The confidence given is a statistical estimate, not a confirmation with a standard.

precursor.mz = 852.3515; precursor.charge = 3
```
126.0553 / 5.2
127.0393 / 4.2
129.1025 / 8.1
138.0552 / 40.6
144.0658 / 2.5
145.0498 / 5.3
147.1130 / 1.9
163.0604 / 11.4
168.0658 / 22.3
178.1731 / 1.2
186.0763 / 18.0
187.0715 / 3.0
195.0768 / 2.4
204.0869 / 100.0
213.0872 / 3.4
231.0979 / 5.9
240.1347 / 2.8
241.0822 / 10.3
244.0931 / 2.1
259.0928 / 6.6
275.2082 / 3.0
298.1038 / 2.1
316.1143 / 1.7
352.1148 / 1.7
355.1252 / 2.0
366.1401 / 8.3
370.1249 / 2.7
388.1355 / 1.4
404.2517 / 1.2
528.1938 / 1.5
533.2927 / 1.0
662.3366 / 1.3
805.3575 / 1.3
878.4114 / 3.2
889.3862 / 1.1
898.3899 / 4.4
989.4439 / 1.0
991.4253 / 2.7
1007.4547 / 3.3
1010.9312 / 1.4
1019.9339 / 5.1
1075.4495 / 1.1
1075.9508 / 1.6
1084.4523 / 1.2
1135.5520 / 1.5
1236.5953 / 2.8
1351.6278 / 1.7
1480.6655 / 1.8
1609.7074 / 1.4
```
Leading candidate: EEEEGGEGEEEDTKESEEEEKK
Confidence: 0.99
Explained intensity: 27% | Backbone bonds with an ion: 17 of 21 | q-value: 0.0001 | Neutral mass: 2554.033 Da | Order not shown by the fragments: G6-E7, G8-E9, S16-E17
Labelled peaks: 129.1025 y1-H2O | 147.1130 y1 | 231.0979 a2 | 241.0822 b2-H2O | 244.0931 int EGG | 259.0928 b2 | 275.2082 y2 | 298.1038 int EEG-H2O | 316.1143 int EEG | 370.1249 b3-H2O | 388.1355 b3 | 404.2517 y3 | 533.2927 y4 | 662.3366 y5 | 805.3575 y13++ | 878.4114 y7 | 889.3862 y15-H2O++ | 898.3899 y15++ | 989.4439 y8-H2O | 991.4253 y17++ | 1007.4547 y8 | 1010.9312 y18-H2O++ | 1019.9339 y18++ | 1075.4495 y19-H2O++ | 1075.9508 y19-NH3++ | 1084.4523 y19++ | 1135.5520 y9 | 1236.5953 y10 | 1351.6278 y11 | 1480.6655 y12 | 1609.7074 y13

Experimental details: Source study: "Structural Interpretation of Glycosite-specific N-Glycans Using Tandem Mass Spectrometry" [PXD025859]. Recorded for this sample: organism: Mus musculus; material: brain; treatment: hexosaminidase. Digested with trypsin. Instrument = Orbitrap Fusion Lumos; fragmentation = HCD.